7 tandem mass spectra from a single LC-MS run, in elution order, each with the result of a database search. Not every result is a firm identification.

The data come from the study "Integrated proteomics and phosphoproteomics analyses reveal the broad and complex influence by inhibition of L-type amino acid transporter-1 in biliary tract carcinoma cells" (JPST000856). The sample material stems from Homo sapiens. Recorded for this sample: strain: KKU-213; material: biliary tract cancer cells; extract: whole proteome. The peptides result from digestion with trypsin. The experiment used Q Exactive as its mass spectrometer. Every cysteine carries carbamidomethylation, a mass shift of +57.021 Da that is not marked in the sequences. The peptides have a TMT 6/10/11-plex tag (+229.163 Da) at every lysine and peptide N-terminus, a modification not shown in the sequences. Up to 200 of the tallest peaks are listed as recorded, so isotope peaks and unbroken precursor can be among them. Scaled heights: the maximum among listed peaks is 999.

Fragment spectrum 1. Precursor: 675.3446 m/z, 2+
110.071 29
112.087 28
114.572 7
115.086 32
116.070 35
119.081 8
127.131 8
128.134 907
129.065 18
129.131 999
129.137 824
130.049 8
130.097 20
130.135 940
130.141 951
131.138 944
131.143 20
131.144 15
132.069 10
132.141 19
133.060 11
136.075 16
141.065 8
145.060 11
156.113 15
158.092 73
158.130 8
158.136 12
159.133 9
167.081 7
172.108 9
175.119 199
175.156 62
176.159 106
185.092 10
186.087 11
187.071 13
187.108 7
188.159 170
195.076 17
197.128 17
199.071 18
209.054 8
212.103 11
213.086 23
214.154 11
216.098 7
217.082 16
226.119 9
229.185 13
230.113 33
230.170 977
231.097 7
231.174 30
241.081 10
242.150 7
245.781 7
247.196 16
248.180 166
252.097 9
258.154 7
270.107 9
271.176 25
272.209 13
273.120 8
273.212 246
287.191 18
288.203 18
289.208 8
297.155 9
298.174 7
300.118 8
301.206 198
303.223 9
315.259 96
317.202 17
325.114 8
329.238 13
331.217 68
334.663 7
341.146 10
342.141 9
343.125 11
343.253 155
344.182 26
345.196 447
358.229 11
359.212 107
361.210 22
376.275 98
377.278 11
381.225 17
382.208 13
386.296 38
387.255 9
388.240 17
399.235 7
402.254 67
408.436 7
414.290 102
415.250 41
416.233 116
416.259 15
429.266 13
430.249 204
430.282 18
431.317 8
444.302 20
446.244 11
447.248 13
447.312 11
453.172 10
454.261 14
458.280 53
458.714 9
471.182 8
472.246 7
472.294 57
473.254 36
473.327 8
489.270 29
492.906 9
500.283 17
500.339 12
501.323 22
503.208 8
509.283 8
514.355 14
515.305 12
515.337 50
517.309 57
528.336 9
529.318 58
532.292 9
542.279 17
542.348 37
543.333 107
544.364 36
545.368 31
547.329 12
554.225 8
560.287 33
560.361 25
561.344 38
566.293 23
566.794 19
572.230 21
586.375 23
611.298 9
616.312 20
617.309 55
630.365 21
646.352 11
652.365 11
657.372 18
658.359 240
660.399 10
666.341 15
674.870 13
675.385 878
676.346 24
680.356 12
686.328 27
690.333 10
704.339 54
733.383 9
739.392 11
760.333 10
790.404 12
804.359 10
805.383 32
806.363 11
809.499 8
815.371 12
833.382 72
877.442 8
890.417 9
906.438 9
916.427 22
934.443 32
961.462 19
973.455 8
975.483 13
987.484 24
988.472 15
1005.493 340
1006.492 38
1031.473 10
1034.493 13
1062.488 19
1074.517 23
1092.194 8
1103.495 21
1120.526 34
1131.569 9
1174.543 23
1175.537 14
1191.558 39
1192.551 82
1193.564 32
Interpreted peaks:
immonium R-NH3 112.087
tag reporter 127.131
tag reporter 128.134
tag reporter 129.131
tag reporter 129.137
tag reporter 130.135
tag reporter 130.141
tag reporter 131.138
tag reporter 131.143
tag reporter 131.144
y1-NH3 158.092
y1 175.119
int(AGS) 216.098
tag ion 230.170
tag ion+i 231.174
y2-NH3 271.176
int(AGSG) 273.120
y2 288.203
y2+i 289.208
a1 317.202
b1 345.196
a2 388.240
y3-NH3 399.235
b2 416.233
y3 416.259
b3 473.254
y4-NH3 500.283
y4 517.309
a4 532.292
b4-H2O 542.279
b4 560.287
b5 617.309
y5 646.352
p-H2O(2+) 666.341
a6 676.346
b6-H2O 686.328
b6 704.339
y6 733.383
y7 790.404
a7 805.383
b7-H2O 815.371
b7 833.382
y8 877.442
b8-H2O 916.427
y10-H2O 987.484
y10-NH3 988.472
y10 1005.493
y10+i 1006.492
a9 1034.493
b9 1062.488
Best match: N(deam)AGSGSETQLR
Chance of being right: 99%
Could also be: none
Monoisotopic mass: 1348.6786 Da
Mass error: -2.9 ppm
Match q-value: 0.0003

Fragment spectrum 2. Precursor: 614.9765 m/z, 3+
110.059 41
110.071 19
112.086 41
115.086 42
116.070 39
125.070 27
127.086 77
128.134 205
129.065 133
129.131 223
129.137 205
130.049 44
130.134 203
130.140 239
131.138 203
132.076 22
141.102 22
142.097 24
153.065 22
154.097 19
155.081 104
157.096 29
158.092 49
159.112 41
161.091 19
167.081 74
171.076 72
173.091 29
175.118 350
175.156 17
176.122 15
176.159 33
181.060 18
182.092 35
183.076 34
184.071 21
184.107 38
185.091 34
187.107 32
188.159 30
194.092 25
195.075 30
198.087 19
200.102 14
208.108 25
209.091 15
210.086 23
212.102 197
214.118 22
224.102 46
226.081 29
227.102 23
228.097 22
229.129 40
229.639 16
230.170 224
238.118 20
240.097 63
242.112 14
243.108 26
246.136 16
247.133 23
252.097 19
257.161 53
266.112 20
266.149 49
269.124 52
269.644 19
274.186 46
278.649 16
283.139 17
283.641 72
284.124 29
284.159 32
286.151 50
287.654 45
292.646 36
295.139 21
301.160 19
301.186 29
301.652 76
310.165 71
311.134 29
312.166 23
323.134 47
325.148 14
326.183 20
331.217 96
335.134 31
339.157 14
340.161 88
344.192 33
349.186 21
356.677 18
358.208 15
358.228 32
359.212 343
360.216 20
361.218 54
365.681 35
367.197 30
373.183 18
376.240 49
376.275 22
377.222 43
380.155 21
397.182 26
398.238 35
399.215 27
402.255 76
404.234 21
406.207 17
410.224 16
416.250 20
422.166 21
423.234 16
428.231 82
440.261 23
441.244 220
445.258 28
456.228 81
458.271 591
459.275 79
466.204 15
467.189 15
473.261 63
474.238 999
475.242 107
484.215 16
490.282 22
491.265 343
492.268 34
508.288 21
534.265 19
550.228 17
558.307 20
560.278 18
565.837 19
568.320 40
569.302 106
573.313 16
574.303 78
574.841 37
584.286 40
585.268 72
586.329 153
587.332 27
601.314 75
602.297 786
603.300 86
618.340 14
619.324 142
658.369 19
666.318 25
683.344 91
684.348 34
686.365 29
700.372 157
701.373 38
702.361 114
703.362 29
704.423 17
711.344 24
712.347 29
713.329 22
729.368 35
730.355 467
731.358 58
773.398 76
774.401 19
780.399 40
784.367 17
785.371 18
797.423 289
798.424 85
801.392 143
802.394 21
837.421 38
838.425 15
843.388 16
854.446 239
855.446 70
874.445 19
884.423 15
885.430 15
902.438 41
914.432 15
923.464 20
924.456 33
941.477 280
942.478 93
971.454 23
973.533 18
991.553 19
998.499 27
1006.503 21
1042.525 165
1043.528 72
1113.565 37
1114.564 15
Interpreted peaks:
immonium R-NH3 112.086
int(GP-CO) 127.086
tag reporter 128.134
tag reporter 129.131
tag reporter 129.137
tag reporter 130.134
tag reporter 130.140
tag reporter 131.138
int(GP) 155.081
int(PS-CO) 157.096
y1-NH3 158.092
int(SV-CO) 159.112
int(PS-H2O) 167.081
int(AT) 173.091
y1 175.118
y1+i 176.122
int(PN-CO) 184.107
int(PS) 185.091
int(SV) 187.107
int(QA) 200.102
int(PN) 212.102
int(SGP-H2O) 224.102
y4(2+) 229.639
tag ion 230.170
int(SGP) 242.112
int(NQ) 243.108
y2-NH3 257.161
int(PSV-H2O) 266.149
int(GPN) 269.124
y2 274.186
int(PSV) 284.159
a1 331.217
int(PNQ) 340.161
y3-NH3 344.192
b1 359.212
b1+i 360.216
y3 361.218
int(GPNQ) 397.182
y7(2+) 399.215
y4-H2O 440.261
y4-NH3 441.244
b2-H2O 456.228
y4 458.271
y4+i 459.275
b2 474.238
b2+i 475.242
y5-H2O 568.320
y5-NH3 569.302
a3 574.303
b3-H2O 584.286
b3-NH3 585.268
y5 586.329
y5+i 587.332
b3 602.297
b3+i 603.300
y6-NH3 683.344
y6-NH3+i 684.348
y6 700.372
y6+i 701.373
a4 702.361
a4+i 703.362
b4-H2O 712.347
b4-NH3 713.329
b4 730.355
b4+i 731.358
a5 773.398
a5+i 774.401
y7-NH3 780.399
b5-NH3 784.367
y7 797.423
y7+i 798.424
b5 801.392
b5+i 802.394
y8-NH3 837.421
y8-NH3+i 838.425
y8 854.446
y8+i 855.446
a6 874.445
b6-H2O 884.423
b6-H2O+i 885.430
b6 902.438
y9-H2O 923.464
y9-NH3 924.456
y9 941.477
y9+i 942.478
b7-H2O 971.454
y10 1042.525
y10+i 1043.528
y11 1113.565
y11+i 1114.564
Best match: EN(deam)QQATSGPNQPSVR
Chance of being right: 90%
Could also be: ENQ(deam)QATSGPNQPSVR (5%)
Monoisotopic mass: 1841.9071 Da
Mass error: +0.3 ppm
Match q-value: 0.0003

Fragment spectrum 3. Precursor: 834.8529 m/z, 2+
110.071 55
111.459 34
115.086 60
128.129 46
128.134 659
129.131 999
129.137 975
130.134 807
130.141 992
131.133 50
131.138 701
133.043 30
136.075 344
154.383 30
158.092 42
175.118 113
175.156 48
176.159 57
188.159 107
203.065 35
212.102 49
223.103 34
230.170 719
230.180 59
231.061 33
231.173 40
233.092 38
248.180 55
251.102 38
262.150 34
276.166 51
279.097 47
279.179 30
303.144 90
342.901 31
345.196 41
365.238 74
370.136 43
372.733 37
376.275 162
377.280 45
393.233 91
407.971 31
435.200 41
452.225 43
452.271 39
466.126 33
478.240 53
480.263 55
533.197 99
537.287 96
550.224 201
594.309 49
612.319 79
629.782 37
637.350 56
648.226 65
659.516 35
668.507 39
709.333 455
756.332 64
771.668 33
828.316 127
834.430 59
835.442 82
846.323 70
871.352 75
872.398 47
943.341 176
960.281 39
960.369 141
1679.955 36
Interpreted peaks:
tag reporter 128.129
tag reporter 128.134
tag reporter 129.131
tag reporter 129.137
tag reporter 130.134
tag reporter 130.141
tag reporter 131.133
tag reporter 131.138
immonium Y 136.075
tag ion 230.170
y2-NH3 231.061
tag ion+i 231.173
a1 365.238
b1 393.233
int(N(deam)YR) 435.200
a2 452.271
b2 480.263
b3 537.287
int(N(deam)YRD) 550.224
b4 594.309
b9(2+) 629.782
b5 709.333
b6 872.398
y7-NH3 943.341
y7 960.369
Best match: YSGGN(deam)YRDN(deam)YDN
Chance of being right: 75%
Could also be: YSGGN(deam)YRDNYDN(deam) (15%); YSGGN(deam)YR(cit)DNYDN (5%)

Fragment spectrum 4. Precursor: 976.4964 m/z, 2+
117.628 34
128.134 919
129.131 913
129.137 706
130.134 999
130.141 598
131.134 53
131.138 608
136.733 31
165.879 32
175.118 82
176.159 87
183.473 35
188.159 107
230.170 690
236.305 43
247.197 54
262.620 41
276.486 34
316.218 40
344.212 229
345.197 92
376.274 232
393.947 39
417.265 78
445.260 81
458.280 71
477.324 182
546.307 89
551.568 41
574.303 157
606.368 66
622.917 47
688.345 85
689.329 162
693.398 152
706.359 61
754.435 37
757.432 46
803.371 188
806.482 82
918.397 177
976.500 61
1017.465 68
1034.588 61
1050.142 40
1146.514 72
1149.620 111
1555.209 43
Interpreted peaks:
tag reporter 128.134
tag reporter 129.131
tag reporter 129.137
tag reporter 130.134
tag reporter 130.141
tag reporter 131.134
tag reporter 131.138
tag ion 230.170
a1 316.218
b1 344.212
y1 376.274
a2 417.265
b2 445.260
y2 477.324
a3 546.307
b3 574.303
y3 606.368
b4 688.345
y4 693.398
b5 803.371
y5 806.482
b6 918.397
p(2+) 976.500
b7 1017.465
y7 1034.588
b8 1146.514
y8 1149.620
Best match: NTENN(deam)DVEISETK
Chance of being right: 80%
Could also be: NTEN(deam)NDVEISETK (15%)

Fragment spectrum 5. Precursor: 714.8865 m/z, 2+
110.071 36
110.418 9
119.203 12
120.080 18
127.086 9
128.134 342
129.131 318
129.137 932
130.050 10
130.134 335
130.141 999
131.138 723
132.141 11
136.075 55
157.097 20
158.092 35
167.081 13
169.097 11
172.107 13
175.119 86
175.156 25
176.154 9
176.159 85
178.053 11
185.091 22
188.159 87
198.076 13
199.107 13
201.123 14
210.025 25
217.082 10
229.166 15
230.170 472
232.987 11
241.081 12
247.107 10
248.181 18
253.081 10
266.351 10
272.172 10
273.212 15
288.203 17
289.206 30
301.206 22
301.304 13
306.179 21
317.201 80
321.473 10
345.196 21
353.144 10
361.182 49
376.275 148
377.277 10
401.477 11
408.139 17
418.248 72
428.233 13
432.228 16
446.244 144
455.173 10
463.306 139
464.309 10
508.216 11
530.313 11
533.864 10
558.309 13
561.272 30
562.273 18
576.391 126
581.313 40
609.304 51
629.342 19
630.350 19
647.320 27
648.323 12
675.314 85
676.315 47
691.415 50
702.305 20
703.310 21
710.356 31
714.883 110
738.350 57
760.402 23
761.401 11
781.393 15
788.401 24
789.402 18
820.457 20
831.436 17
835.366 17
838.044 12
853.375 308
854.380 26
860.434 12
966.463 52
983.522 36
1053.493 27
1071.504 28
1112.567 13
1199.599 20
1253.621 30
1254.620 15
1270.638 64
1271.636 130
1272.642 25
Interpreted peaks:
tag reporter 128.134
tag reporter 129.131
tag reporter 129.137
tag reporter 130.134
tag reporter 130.141
tag reporter 131.138
tag reporter+i 132.141
immonium Y 136.075
int(LS) 201.123
tag ion 230.170
a1 317.201
b1 345.196
y1 376.275
y1+i 377.277
int(YED) 408.139
a2 418.248
b2-H2O 428.233
b2 446.244
y2 463.306
y2+i 464.309
y3 576.391
a3 581.313
b3 609.304
y4 691.415
a4 710.356
p(2+) 714.883
b4 738.350
y5 820.457
b5-H2O 835.366
b5 853.375
b5+i 854.380
b6 966.463
y6 983.522
b7 1053.493
Best match: N(deam)TYEDLSK
Chance of being right: 65%
Could also be: N(deam)YTEDLSK (10%)

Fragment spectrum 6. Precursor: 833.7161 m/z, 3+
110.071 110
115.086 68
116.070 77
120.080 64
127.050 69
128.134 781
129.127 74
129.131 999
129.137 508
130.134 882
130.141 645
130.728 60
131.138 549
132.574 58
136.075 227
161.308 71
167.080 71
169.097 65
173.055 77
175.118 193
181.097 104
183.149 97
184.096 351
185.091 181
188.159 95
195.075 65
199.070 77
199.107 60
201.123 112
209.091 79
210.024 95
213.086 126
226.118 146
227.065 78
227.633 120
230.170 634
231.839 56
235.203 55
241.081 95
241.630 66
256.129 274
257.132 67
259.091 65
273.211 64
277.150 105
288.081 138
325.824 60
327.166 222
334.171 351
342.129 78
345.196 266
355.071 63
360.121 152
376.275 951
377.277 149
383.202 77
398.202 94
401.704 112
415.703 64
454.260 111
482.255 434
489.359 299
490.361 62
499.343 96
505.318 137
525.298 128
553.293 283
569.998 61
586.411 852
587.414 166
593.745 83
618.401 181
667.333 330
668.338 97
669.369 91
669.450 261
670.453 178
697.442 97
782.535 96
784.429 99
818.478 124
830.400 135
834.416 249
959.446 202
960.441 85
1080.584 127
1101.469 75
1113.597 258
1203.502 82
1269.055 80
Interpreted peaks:
immonium H 110.071
tag reporter 128.134
tag reporter 129.127
tag reporter 129.131
tag reporter 129.137
tag reporter 130.134
tag reporter 130.141
tag reporter 131.138
immonium Y 136.075
int(N(deam)G) 173.055
tag ion 230.170
int(EE-H2O) 241.081
b2(2+) 241.630
int(EE) 259.091
b3(2+) 277.150
int(N(deam)GD) 288.081
b4(2+) 334.171
b1 345.196
y1 376.275
y1+i 377.277
b5(2+) 415.703
a2 454.260
b2 482.255
y2 489.359
y2+i 490.361
a3 525.298
b3 553.293
y3 586.411
y3+i 587.414
b8-NH3(2+) 593.745
b4 667.333
b4+i 668.338
y4-H3PO4 669.450
y4-H3PO4+i 670.453
y5-H3PO4 782.535
b5 830.400
b6 959.446
b8 1203.502
Best match: DHANYEEDEN(deam)GDIT(ph)PIK
Chance of being right: 90%
Could also be: none
Monoisotopic mass: 2498.1256 Da
Mass error: +0.4 ppm

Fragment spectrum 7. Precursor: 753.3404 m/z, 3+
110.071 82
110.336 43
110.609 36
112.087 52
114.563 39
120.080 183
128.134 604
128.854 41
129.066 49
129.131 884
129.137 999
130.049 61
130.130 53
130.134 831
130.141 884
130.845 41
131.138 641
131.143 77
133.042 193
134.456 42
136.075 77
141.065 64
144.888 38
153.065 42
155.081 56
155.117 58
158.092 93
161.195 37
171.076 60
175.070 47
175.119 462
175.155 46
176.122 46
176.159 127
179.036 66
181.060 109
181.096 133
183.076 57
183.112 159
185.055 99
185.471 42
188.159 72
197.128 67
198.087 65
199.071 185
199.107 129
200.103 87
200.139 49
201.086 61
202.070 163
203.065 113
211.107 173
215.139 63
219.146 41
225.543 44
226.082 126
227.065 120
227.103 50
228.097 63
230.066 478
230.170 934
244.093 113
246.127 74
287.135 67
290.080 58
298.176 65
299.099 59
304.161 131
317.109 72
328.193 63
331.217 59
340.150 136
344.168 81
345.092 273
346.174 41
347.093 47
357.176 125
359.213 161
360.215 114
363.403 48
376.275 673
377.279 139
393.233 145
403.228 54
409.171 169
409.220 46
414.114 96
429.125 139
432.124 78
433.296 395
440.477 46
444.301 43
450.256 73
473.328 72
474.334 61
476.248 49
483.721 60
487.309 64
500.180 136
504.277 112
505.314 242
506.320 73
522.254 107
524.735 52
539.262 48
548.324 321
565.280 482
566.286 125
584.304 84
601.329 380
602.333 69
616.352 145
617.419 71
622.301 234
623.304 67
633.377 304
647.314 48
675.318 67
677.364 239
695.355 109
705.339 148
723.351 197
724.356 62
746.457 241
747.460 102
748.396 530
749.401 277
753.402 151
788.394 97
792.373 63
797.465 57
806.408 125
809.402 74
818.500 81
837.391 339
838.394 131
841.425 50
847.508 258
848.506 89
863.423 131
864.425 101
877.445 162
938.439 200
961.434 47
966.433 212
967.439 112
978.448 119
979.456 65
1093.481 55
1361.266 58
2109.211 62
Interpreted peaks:
immonium R-NH3 112.087
immonium F 120.080
tag reporter 128.134
tag reporter 129.131
tag reporter 129.137
tag reporter 130.130
tag reporter 130.134
tag reporter 130.141
tag reporter 131.138
tag reporter 131.143
immonium Y 136.075
y1-NH3 158.092
y1 175.119
y1+i 176.122
tag ion 230.170
y2-NH3 287.135
int(PTV) 298.176
y2 304.161
int(FPT) 346.174
b1 393.233
y3 403.228
b2 450.256
y4 504.277
b3 565.280
b3+i 566.286
y5-NH3 584.304
y5 601.329
y5+i 602.333
b4 622.301
b4+i 623.304
a5 695.355
b5-H2O 705.339
b5 723.351
b5+i 724.356
y6 748.396
y6+i 749.401
a6 809.402
b6 837.391
b6+i 838.394
y7 863.423
y7+i 864.425
a7 938.439
b7 966.433
b7+i 967.439
y8 978.448
y8+i 979.456
y9 1093.481
Best match: YGDGTNEAQDN(deam)DFPTVER
Chance of being right: 90%
Could also be: none
Monoisotopic mass: 2256.9974 Da
Mass error: +0.9 ppm